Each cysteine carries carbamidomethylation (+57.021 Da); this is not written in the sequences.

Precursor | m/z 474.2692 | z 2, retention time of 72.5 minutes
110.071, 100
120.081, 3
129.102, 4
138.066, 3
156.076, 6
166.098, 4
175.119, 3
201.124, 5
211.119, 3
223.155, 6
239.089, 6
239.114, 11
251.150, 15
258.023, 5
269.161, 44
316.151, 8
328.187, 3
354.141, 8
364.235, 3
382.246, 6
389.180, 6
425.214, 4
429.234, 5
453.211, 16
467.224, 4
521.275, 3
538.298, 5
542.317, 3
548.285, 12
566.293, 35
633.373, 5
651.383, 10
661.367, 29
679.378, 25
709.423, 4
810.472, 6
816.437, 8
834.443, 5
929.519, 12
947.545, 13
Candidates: no peptide assigned
Measured neutral mass: 946.524 Da

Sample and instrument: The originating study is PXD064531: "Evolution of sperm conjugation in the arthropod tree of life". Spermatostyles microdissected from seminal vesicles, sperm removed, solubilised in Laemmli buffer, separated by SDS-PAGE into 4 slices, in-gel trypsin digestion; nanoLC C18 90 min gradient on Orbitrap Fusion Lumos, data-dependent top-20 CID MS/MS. Proteolysis: trypsin. Instrument | Orbitrap Fusion Lumos.